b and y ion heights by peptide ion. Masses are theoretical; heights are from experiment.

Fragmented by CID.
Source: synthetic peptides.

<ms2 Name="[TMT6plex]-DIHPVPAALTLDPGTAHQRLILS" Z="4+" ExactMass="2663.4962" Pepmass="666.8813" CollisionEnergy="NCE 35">
<mzs>298.174 345.197 346.700 396.234 436.574 458.281 480.279 515.798 545.646 572.340 593.004 595.340 596.844 601.403 622.864 625.355 646.021 654.357 658.377 690.728 692.393 710.899 729.462 736.415 736.919 761.423 774.109 778.436 791.461 816.130 817.965 853.483 866.521 889.002 937.558 1035.589 1192.680 1307.707</mzs>
<intensities>5 7 6 41 1 5 3 3 2 3 1 26 41 3 4 96 9 5 2 1 1 4 2 1 40 8 5 2 38 2 7 9 2 4 100 3 10 1</intensities>
<assignment>"b(3) 2+" "b(1)" "b(4) 2+" "b(5) 2+" "y(12) 3+" "b(2)" "b(7) 2+" "b(8) 2+" "y(15) 3+" "b(9) 2+" "y(17) 3+" "b(3)" "y(11) 2+" "y(5)" "b(10) 2+" "y(18) 3+" "b(17) 3+" "y(12) 2+" "y(19) 3+" "y(20) 3+" "b(4)" "y(13) 2+" "y(6)" "y(21) 3+" "b(12) 2+" "y(14) 2+" "y(22) 3+" "b(20) 3+" "b(5)" "b(21) 3+" "y(15) 2+" "y(16) 2+" "y(7)" "y(17) 2+" "y(8)" "y(20) 2+" "y(11)" "y(12)"</assignment>
</ms2>

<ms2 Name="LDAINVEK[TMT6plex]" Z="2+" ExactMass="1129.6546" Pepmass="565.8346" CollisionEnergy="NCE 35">
<mzs>229.118 300.155 359.718 376.276 413.239 416.260 451.779 505.318 509.293 527.282 604.387 626.351 718.430 755.393 831.514 902.551</mzs>
<intensities>4 17 6 37 16 8 6 100 3 14 36 41 56 19 5 3</intensities>
<assignment>"b(2)" "b(3)" "y(4) 2+" "y(1)" "b(4)" "y(5) 2+" "y(6) 2+" "y(2)" "y(7) 2+" "b(5)" "y(3)" "b(6)" "y(4)" "b(7)" "y(5)" "y(6)"</assignment>
</ms2>

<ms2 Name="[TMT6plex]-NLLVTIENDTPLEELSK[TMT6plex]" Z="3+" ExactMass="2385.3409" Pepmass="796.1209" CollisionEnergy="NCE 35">
<mzs>344.213 376.276 457.297 463.308 522.811 570.381 573.334 576.392 630.848 669.450 687.869 705.434 752.391 770.497 808.933 834.477 859.456 883.581 908.991 947.561 1012.624 1044.614 1126.667 1145.661 1241.694 1260.688 1342.742 1374.731 1503.774 1552.878</mzs>
<intensities>2 78 5 100 46 19 25 41 1 74 9 38 11 20 1 22 8 52 2 5 27 58 9 10 19 2 63 2 2 3</intensities>
<assignment>"b(1)" "y(1)" "b(2)" "y(2)" "y(7) 2+" "b(3)" "y(8) 2+" "y(3)" "y(9) 2+" "b(4)" "y(10) 2+" "y(4)" "y(11) 2+" "b(5)" "y(12) 2+" "y(5)" "y(13) 2+" "b(6)" "y(14) 2+" "y(6)" "b(7)" "y(7)" "b(8)" "y(8)" "b(9)" "y(9)" "b(10)" "y(10)" "y(11)" "b(12)"</assignment>
</ms2>

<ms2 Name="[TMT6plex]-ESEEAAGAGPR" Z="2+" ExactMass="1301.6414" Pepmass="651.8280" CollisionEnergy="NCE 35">
<mzs>229.130 272.172 300.167 329.193 359.213 400.230 429.209 446.245 457.252 472.725 528.289 575.287 599.326 704.330 728.369 775.367 846.404 857.411 903.426 944.443 974.463 1031.484 1128.537</mzs>
<intensities>2 7 1 7 39 8 1 22 16 4 18 75 100 80 71 44 44 27 44 88 76 55 24</intensities>
<assignment>"y(5) 2+" "y(2)" "y(7) 2+" "y(3)" "b(1)" "y(4)" "y(9) 2+" "b(2)" "y(5)" "y(10) 2+" "y(6)" "b(3)" "y(7)" "b(4)" "y(8)" "b(5)" "b(6)" "y(9)" "b(7)" "y(10)" "b(8)" "b(9)" "b(10)"</assignment>
</ms2>

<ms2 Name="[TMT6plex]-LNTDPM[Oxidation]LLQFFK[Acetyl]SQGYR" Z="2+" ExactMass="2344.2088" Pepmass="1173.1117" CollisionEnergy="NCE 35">
<mzs>343.254 457.297 523.262 558.345 610.294 673.372 714.885 780.400 788.403 927.468 944.967 1074.537 1143.628 1202.595 1271.687 1315.679 1418.755 1428.763 1565.823 1672.852 1735.929 1787.879 1888.926</mzs>
<intensities>1 4 1 4 3 100 1 7 1 5 2 5 5 6 5 7 1 4 3 50 2 1 1</intensities>
<assignment>"b(1)" "b(2)" "y(4)" "b(3)" "y(5)" "b(4)" "y(11) 2+" "y(6)" "y(12) 2+" "y(7)" "y(15) 2+" "y(8)" "b(8)" "y(9)" "b(9)" "y(10)" "b(10)" "y(11)" "b(11)" "y(13)" "b(12)" "y(14)" "y(15)"</assignment>
</ms2>

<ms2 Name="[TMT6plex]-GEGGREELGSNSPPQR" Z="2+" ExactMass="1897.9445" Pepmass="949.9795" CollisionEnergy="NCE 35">
<mzs>287.192 400.230 416.234 473.256 497.283 529.277 530.277 584.315 658.326 685.345 686.378 698.358 701.842 742.366 750.368 785.390 798.894 806.887 815.421 842.411 862.924 955.496 1057.548 1084.538 1114.569 1201.601 1213.581 1315.644 1402.676 1483.725 1724.840</mzs>
<intensities>2 4 11 4 41 4 4 13 6 4 17 6 7 100 9 6 4 4 35 15 28 15 6 22 6 4 20 17 24 6 13</intensities>
<assignment>"b(1)" "y(3)" "b(2)" "b(3)" "y(4)" "b(8) 2+" "b(4)" "y(5)" "b(11) 2+" "y(12) 2+" "b(5)" "y(6)" "b(12) 2+" "y(14) 2+" "b(13) 2+" "y(7)" "b(14) 2+" "y(15) 2+" "b(6)" "y(8)" "b(15) 2+" "y(9)" "b(8)" "y(10)" "b(9)" "b(10)" "y(11)" "b(11)" "b(12)" "y(14)" "b(15)"</assignment>
</ms2>

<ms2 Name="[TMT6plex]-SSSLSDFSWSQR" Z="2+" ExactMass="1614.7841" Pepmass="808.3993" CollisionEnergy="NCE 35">
<mzs>303.178 317.202 390.210 404.234 463.212 491.266 506.728 576.289 604.350 606.786 650.302 663.321 691.382 806.409 810.389 925.416 953.478 1012.448 1040.510 1125.532 1212.564 1226.589 1299.596 1313.621 1441.680</mzs>
<intensities>9 40 16 38 26 88 4 69 100 1 4 46 86 1 32 44 63 86 89 37 41 30 49 20 32</intensities>
<assignment>"y(2)" "b(1)" "y(3)" "b(2)" "y(7) 2+" "b(3)" "y(8) 2+" "y(4)" "b(4)" "y(10) 2+" "y(11) 2+" "y(5)" "b(5)" "b(6)" "y(6)" "y(7)" "b(7)" "y(8)" "b(8)" "y(9)" "y(10)" "b(9)" "y(11)" "b(10)" "b(11)"</assignment>
</ms2>

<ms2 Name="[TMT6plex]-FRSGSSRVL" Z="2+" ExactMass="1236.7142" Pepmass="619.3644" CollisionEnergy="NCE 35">
<mzs>231.170 377.239 382.716 387.271 426.232 431.249 474.303 504.283 533.340 553.817 561.336 677.393 705.389 764.425 851.457 861.490</mzs>
<intensities>2 4 1 3 3 2 8 97 20 100 3 2 24 2 3 2</intensities>
<assignment>"y(2)" "b(1)" "b(5) 2+" "y(3)" "b(6) 2+" "y(8) 2+" "y(4)" "b(7) 2+" "b(2)" "b(8) 2+" "y(5)" "b(4)" "y(7)" "b(5)" "b(6)" "y(8)"</assignment>
</ms2>

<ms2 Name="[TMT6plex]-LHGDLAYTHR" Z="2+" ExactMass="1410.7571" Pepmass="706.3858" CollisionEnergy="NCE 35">
<mzs>312.178 343.254 413.226 438.222 466.733 480.313 500.277 535.262 537.335 550.801 576.289 619.330 647.326 652.362 760.410 765.446 836.483 875.437 932.458 999.546 1069.517 1100.594 1237.653</mzs>
<intensities>4 25 4 2 9 16 3 11 6 4 9 9 11 100 91 11 10 6 24 10 45 5 16</intensities>
<assignment>"y(2)" "b(1)" "y(3)" "y(7) 2+" "y(8) 2+" "b(2)" "b(7) 2+" "y(9) 2+" "b(3)" "b(8) 2+" "y(4)" "b(9) 2+" "y(5)" "b(4)" "y(6)" "b(5)" "b(6)" "y(7)" "y(8)" "b(7)" "y(9)" "b(8)" "b(9)"</assignment>
</ms2>